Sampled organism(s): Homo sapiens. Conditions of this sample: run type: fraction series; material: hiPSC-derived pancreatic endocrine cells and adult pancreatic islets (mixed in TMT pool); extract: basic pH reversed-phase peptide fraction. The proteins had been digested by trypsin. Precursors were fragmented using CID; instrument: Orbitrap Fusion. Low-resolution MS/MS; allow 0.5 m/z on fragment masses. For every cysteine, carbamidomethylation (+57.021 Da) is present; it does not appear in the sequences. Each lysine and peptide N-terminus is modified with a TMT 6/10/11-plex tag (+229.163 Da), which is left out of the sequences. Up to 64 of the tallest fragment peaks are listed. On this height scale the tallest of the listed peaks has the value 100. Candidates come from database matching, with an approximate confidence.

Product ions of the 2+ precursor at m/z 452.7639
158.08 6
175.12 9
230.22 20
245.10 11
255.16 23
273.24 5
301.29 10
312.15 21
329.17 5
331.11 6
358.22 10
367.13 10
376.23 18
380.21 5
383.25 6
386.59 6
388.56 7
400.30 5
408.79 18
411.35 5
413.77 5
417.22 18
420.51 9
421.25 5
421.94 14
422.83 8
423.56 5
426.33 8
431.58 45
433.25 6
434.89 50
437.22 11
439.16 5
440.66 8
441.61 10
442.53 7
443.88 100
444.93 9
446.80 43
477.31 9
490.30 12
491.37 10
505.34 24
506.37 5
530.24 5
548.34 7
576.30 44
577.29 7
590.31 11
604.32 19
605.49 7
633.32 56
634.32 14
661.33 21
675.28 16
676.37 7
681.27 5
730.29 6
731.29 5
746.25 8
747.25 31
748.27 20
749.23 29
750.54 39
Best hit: AGFAGPR
Confidence: firm, 99%
Other possibilities: -
Modified residues: only the fixed ones | Formula: C38[13C]4H66N11[15N]O10 | Share of listed intensity explained: 41% | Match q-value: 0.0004 | Source protein: Delta-like protein 3 (DLL3, Q9NYJ7) | Location: 381-387 | Measured neutral mass: 903.513 Da
Peak assignments: 443.88 precursor-H2O 2+ | 633.32 b5 | 576.30 b4 | 505.34 b3 | 255.16 y2-NH3 | 312.15 y3-NH3 | 604.32 y6 | 634.32 b5 iso1 | 358.22 b2 | 301.29 b1 | 477.31 a3 | 175.12 y1 | 577.29 b4 iso1 | 548.34 a4 | 605.49 y6 iso1 | 383.25 y4-NH3 | 158.08 y1-NH3 | 730.29 b6 | 506.37 b3 iso1 | 530.24 y5-NH3 | 273.24 a1 | 400.30 y4 | 329.17 y3